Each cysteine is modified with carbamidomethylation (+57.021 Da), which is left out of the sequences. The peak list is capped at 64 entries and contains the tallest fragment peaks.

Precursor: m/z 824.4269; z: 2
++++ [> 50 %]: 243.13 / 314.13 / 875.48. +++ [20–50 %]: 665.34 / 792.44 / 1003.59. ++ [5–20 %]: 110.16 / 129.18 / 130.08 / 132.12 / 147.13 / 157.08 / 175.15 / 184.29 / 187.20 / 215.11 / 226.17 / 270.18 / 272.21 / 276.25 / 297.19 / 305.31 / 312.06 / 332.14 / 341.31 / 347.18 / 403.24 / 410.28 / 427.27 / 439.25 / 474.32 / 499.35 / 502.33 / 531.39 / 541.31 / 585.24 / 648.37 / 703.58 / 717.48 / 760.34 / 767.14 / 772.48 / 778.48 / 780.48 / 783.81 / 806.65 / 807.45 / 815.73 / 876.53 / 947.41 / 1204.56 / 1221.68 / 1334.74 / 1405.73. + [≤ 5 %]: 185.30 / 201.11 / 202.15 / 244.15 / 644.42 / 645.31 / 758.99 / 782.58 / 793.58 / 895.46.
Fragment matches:
| m/z | ion |
|---|---|
| 175.15 | y1 |
| 276.25 | y2 |
| 439.25 | y3 |
| 665.34 | y5 |
| 778.48 | y6 |
| 875.48 | y7 |
| 1003.59 | y8 |
| 502.33 | y8++ |
| 1221.68 | y9 |
| 1334.74 | y10 |
| 1405.73 | y11 |
| 703.58 | y11++ |
| 243.13 | b2 |
| 314.13 | b3 |
| 427.27 | b4 |
| 645.31 | b5 |
| 157.08 | y1-H2O |
| 648.37 | y5-NH3 |
| 760.34 | y6-H2O |
| 1204.56 | y9-NH3 |
| 226.17 | b2-NH3 |
| 297.19 | b3-NH3 |
| 410.28 | b4-NH3 |
| 215.11 | a2 |
| 815.73 | parent-H2O++ |
| 876.53 | y7 iso1 |
Proposed peptide: NQALW(+31.99)KPLPEYTR, moderate, 75%; or NQAIW(+31.99)KPLPEYTR, very weak, 15%
Precursor neutral mass: 1646.839 Da

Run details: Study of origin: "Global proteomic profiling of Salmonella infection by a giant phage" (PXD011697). Proteolytic enzyme: trypsin. For these measurements the instrument was Orbitrap Fusion Lumos. Fragment masses are of low resolution, good to about 0.5 m/z.